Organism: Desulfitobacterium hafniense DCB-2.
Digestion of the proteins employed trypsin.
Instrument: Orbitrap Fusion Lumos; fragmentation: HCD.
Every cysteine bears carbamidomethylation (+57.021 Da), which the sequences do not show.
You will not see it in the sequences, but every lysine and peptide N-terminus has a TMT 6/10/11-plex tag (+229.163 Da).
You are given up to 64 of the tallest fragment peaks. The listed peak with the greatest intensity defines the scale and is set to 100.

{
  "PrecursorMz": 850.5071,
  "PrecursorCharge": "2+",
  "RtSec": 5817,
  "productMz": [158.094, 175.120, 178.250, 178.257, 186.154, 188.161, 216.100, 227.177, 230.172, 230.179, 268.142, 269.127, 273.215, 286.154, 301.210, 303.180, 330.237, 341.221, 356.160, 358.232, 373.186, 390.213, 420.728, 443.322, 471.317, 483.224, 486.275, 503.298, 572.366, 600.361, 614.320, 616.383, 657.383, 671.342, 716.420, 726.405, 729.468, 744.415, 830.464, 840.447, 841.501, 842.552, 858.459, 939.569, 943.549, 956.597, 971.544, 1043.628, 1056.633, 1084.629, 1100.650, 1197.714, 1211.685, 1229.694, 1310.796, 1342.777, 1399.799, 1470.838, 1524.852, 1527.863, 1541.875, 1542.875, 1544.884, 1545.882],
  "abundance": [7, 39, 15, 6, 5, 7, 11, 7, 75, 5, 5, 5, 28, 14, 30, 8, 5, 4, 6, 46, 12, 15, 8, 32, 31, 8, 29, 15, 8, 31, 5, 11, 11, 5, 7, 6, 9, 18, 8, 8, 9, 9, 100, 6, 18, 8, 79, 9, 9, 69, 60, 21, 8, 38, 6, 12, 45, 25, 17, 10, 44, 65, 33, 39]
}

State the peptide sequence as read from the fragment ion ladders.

Given a precursor m/z of 850.5071 and a charge of 2+, the neutral mass equals 1699.000 Da.

y series, read from the C-terminus, starting from water plus a proton (19.018):
y1 175.120: +156.102 = R
y2 303.180: +128.060 = Q
y3 390.213: +87.033 = S
y4 503.298: +113.085 = L/I
y5 616.383: +113.085 = L/I
y6 729.468: +113.085 = L/I
y7 842.552: +113.084 = L/I
y8 956.597: +114.045 = N
y9 1043.628: +87.031 = S
y10 1100.650: +57.022 = G
y11 1229.694: +129.044 = E
y12 1342.777: +113.083 = L/I
y13 1399.799: +57.022 = G
End of the y ladder to MH+: 300.21 = A with the terminal +229.16

b series, N-terminal residue first, counted from a proton (1.007):
b1 301.210: +300.203 = A with the terminal +229.16
b2 358.232: +57.022 = G
b3 471.317: +113.085 = L/I
b4 600.361: +129.044 = E
b5 657.383: +57.022 = G
b6 744.415: +87.032 = S
b7 858.459: +114.044 = N
b8 971.544: +113.085 = L/I
b9 1084.629: +113.085 = L/I
b10 1197.714: +113.085 = L/I
b11 1310.796: +113.082 = L/I
The last b ion falls 371.20 short of MH+ minus water, which corresponds to a gap, not read here

The peptide in the match is AGIEGSNLLILSQR, at 1698.983 Da by calculation. Caveat: nothing in these steps tells L from I.

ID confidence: 99%
What each peak is: 158.094 y1-NH3, 175.120 y1, 216.100 internal-SQ, 227.177 internal-LL, 230.172 tag ion, 273.215 a1, 286.154 y2-NH3, 301.210 b1, 303.180 y2, 330.237 a2, 341.221 internal-NLL, 358.232 b2, 373.186 y3-NH3, 390.213 y3, 443.322 a3, 471.317 b3, 486.275 y4-NH3, 503.298 y4, 572.366 a4, 600.361 b4, 616.383 y5, 657.383 b5, 716.420 a6, 726.405 b6-H2O, 729.468 y6, 744.415 b6, 830.464 a7, 840.447 b7-H2O, 841.501 p-H2O(2+), 842.552 y7, 858.459 b7, 939.569 y8-NH3, 943.549 a8, 956.597 y8, 971.544 b8, 1043.628 y9, 1056.633 a9, 1084.629 b9, 1100.650 y10, 1197.714 b10, 1211.685 y11-H2O, 1229.694 y11, 1310.796 b11, 1342.777 y12, 1399.799 y13